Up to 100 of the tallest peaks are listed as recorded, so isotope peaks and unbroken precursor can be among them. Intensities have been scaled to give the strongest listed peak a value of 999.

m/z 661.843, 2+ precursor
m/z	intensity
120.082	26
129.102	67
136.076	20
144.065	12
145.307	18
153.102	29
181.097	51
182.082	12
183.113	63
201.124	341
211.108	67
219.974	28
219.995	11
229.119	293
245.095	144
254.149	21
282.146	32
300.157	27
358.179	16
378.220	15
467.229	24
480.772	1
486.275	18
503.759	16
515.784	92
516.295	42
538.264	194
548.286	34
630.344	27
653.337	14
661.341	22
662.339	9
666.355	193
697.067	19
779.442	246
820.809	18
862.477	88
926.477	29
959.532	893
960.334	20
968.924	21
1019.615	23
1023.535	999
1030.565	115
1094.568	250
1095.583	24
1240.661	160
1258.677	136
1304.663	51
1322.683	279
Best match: EVAPM[+15.9949]LKAREY, confident
Chemical formula: C58H95N15O18S | Monoisotopic mass: 1321.6700 Da | Intensity explained: 81% | Cleavages seen: 8 of 10 | Species: Homo sapiens | Observed mass: 1321.671 Da
Peak labels: 182.082 -> y1, 467.229 -> y3, 538.264 -> y4, 666.355 -> y5, 779.442 -> y6, 926.477 -> y7, 1023.535 -> y8, 1094.568 -> y9, 229.119 -> b2, 300.157 -> b3, 862.477 -> y7-CH4SO, 959.532 -> y8-CH4SO, 503.759 -> y8-NH3^2+, 1030.565 -> y9-CH4SO, 211.108 -> b2-H2O, 282.146 -> b3-H2O, 201.124 -> a2, 653.337 -> precursor-NH3^2+, 1322.683 -> precursor, 245.095 -> PM[+15.9949] internal, 358.179 -> PM[+15.9949]L internal, 486.275 -> PM[+15.9949]LK internal, 136.076 -> Imm-Y

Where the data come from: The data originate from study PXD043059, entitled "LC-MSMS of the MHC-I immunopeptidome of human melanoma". Organism(s): Homo sapiens. Conditions of this sample: extract: MHC class I immunoprecipitated peptides. Keep in mind that nobody digested this sample with a protease before measuring it. The spectra were recorded on orbitrap.